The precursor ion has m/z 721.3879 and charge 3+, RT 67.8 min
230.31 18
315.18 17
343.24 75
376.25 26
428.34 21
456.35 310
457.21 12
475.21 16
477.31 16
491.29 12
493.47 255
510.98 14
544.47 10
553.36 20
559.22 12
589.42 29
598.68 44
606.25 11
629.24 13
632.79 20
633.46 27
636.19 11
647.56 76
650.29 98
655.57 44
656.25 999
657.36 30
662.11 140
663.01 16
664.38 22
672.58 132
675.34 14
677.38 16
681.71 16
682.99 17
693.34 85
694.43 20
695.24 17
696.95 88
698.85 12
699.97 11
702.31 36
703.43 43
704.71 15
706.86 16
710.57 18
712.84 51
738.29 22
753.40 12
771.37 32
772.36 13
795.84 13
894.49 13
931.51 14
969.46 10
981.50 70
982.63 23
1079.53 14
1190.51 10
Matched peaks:
y1 +K[TMT6plex] 376.25
y3 +NV 589.42
y4 +I 702.31
b7^2 647.56
y5-H3PO4 771.37
y7-H3PO4 981.50
b5-H3PO4^2 493.47
b7-H3PO4^2 598.68
b9-H3PO4^2 738.29
y5-H3PO4+i 772.36
Candidate: [TMT6plex]-AEEK[TMT6plex]S[Phospho]PIS[Phospho]INVK[TMT6plex] (confident, 99%)
Modifications: a TMT 6/10/11-plex tag on the N-terminus, a TMT 6/10/11-plex tag on K4, phosphorylation on S5, phosphorylation on S8 and a TMT 6/10/11-plex tag on K12
Chemical formula: C81[13C]12H161N18[15N]3O32P2
Bonds covered: 4 of 11
Taxon: Homo sapiens
Measured neutral mass: 2161.142 Da

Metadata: Species of origin: Homo sapiens. Sample details: strain: HEK293T; material: cells; extract: phosphopeptide enrichment (Fe-NTA); fraction: 5. The enzyme used for digestion was trypsin. The fragmentation method was CID, and the measurements were made on Orbitrap Fusion Lumos. Fragment masses are of low resolution, good to about 0.5 m/z.